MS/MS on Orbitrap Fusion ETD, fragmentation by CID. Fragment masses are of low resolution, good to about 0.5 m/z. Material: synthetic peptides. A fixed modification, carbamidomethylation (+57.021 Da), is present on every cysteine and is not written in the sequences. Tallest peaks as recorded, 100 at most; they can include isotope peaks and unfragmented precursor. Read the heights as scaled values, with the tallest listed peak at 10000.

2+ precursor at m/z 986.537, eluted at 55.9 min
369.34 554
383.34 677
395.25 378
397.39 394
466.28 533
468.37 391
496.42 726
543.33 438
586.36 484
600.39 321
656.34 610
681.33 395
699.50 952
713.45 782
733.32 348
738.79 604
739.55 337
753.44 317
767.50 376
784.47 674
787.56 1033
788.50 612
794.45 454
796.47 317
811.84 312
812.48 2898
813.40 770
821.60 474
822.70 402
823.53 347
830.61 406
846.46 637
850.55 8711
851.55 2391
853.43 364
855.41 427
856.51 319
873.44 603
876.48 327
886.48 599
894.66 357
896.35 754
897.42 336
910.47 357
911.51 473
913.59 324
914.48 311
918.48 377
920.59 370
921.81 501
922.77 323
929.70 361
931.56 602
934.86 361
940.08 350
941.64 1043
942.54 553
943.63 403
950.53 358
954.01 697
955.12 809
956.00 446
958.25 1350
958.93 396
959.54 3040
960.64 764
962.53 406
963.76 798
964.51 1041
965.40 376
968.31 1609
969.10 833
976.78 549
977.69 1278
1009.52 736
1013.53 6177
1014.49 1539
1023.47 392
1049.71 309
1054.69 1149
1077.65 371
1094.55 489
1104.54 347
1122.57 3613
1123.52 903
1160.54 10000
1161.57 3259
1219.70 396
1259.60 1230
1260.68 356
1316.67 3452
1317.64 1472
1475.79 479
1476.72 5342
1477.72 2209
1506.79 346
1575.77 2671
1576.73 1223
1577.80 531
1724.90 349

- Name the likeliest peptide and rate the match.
  - LIGIVCGVFYPSSLAFTK: very high, 99%

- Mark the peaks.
  369.34 = a_4 | 395.25 = y_3 | 397.39 = b_4 | 466.28 = y_4 | 468.37 = a_5 | 496.42 = b_5 | 656.34 = b_6 | 713.45 = b_7 | 753.44 = y_7 | 784.47 = a_8 | 794.45 = b_8-H2O | 812.48 = b_8 | 813.40 = b_8 iso1 | 850.55 = y_8 | 851.55 = y_8 iso1 | 873.44 = y_16++ | 931.56 = a_9 | 941.64 = b_9-H2O | 942.54 = b_9-H2O iso1 | 959.54 = b_9 | 960.64 = b_9 iso1 | 977.69 = parent-H2O++ | 1013.53 = y_9 | 1014.49 = y_9 iso1 | 1104.54 = b_10-H2O | 1122.57 = b_10 | 1123.52 = b_10 iso1 | 1160.54 = y_10 | 1161.57 = y_10 iso1 | 1219.70 = b_11 | 1259.60 = y_11 | 1260.68 = y_11 iso1 | 1316.67 = y_12 | 1317.64 = y_12 iso1 | 1476.72 = y_13 | 1477.72 = y_13 iso1 | 1506.79 = b_14 | 1575.77 = y_14 | 1576.73 = y_14 iso1 | 1577.80 = b_15 | 1724.90 = b_16

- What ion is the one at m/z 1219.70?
  m/z 1219.70, ion b_11, the first 11 residues (LIGIVCGVFYP), charge 1+.

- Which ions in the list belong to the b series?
  b4, b5, b6, b7, b8, b9, b10, b11, b14, b15 and b16.

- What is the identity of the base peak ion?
  You are looking at y_10 at m/z 1160.54, which corresponds to the last 10 residues (FYPSSLAFTK), charge 1+.

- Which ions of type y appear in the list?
  y3, y4, y7, y8, y9, y10, y11, y12, y13, y14 and y16.